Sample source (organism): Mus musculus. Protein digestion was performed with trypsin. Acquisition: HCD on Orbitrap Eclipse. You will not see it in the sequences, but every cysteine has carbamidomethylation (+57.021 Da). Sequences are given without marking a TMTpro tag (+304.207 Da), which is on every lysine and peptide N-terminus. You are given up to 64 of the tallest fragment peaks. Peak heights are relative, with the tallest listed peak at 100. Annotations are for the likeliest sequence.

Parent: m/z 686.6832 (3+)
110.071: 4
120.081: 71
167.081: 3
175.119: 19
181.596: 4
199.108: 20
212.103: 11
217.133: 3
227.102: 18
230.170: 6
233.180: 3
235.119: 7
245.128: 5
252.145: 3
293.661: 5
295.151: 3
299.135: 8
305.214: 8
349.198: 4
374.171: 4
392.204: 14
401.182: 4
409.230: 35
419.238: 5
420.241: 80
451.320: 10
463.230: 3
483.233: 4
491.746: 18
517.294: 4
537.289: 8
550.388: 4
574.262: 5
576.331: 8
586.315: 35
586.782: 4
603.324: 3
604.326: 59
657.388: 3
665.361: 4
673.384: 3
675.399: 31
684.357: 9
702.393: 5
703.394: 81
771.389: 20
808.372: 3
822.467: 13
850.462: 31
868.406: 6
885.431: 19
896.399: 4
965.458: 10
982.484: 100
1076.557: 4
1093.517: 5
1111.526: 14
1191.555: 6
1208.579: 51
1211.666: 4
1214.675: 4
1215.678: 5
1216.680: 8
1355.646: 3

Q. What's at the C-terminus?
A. That is arginine (R).

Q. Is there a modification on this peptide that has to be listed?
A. No, there is none to report.

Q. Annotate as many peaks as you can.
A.
175.119 y1
409.230 y3
537.289 y4
684.357 y5
771.389 y6
885.431 y7
982.484 y8
491.746 y8++
1111.526 y9
1208.579 y10
1355.646 y11
420.241 b1
517.294 b2
604.326 b3
703.394 b4
850.462 b5
1076.557 b7
295.151 y2-NH3
392.204 y3-NH3
868.406 y7-NH3
965.458 y8-NH3
483.233 y8-NH3++
1093.517 y9-H2O
1191.555 y10-NH3
586.315 b3-H2O
576.331 a3
675.399 a4
822.467 a5
199.108 internal-PE-CO
212.103 internal-PN
217.133 internal-FP-CO
227.102 internal-PE
235.119 internal-PH
245.128 internal-FP
299.135 internal-PNS
374.171 internal-FPE
574.262 internal-PNSFQ
110.071 Imm-H
120.081 Imm-F
305.214 intact tag

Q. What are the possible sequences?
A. {"DPSVFPEPNSFQPHR": "99%"}

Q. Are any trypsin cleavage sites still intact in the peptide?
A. No missed sites.

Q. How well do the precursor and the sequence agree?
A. Calculation gives m/z 686.6837, hence an error of -0.7 ppm.